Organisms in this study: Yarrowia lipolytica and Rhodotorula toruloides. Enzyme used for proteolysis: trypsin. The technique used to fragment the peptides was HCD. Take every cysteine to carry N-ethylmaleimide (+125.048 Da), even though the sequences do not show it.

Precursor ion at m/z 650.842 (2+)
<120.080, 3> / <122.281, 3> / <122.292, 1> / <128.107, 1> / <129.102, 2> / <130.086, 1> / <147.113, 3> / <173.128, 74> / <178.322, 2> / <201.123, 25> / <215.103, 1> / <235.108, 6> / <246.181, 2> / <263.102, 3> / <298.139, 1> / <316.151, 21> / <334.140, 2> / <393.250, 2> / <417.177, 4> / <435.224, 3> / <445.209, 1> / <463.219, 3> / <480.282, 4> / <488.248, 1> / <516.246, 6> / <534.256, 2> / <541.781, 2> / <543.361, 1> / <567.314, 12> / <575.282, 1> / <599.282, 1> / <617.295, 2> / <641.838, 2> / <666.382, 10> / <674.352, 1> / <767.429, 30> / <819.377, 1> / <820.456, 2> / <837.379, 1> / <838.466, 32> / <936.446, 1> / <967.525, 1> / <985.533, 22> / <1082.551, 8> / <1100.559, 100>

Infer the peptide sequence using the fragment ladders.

Given a precursor m/z of 650.842 and a charge of 2+, the neutral mass equals 1299.669 Da.

y ions, from the C-terminus, starting at water plus a proton (19.018):
y1 147.113: +128.095 = K
y2 246.181: +99.068 = V
y3 393.250: +147.069 = F
y4 480.282: +87.032 = S
y5 567.314: +87.032 = S
y6 666.382: +99.068 = V
y7 767.429: +101.047 = T
y8 838.466: +71.037 = A
y9 985.533: +147.067 = F
y10 1100.559: +115.026 = D
MH+ - last y ion: 200.12 = tentatively L/I + S, or T + V, order unknown

b series from the N-terminal end, starting value H+ (1.007):
b2 201.123: +200.116 = tentatively L/I + S, or T + V, order unknown
b3 316.151: +115.028 = D
b4 463.219: +147.068 = F
b5 534.256: +71.037 = A

That gives [200.116]DFATVSSFVK; these steps do not settle the rest.

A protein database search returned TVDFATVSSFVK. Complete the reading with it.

200.116 = TV (calculated 200.116)
Its calculated mass is 1299.671 Da, and the precursor gives 1299.669.

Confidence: confident, 99%
Annotation: immonium F at 120.080, y1-H2O+ at 129.102, y1-NH3+ at 130.086, y1+ at 147.113, a2+ at 173.128, b2+ at 201.123, int VD at 215.103, int SF at 235.108, y2+ at 246.181, int DF at 263.102, b3-H2O+ at 298.139, b3+ at 316.151, int DFA at 334.140, y3+ at 393.250, a4+ at 435.224, b4-H2O+ at 445.209, b4+ at 463.219, y4+ at 480.282, b5-H2O+ at 516.246, b5+ at 534.256, y10-H2O++ at 541.781, y5+ at 567.314, b6-H2O+ at 617.295, prec-H2O++ at 641.838, y6+ at 666.382, y7+ at 767.429, y8-H2O+ at 820.456, y8+ at 838.466, y9-H2O+ at 967.525, y9+ at 985.533, y10-H2O+ at 1082.551, y10+ at 1100.559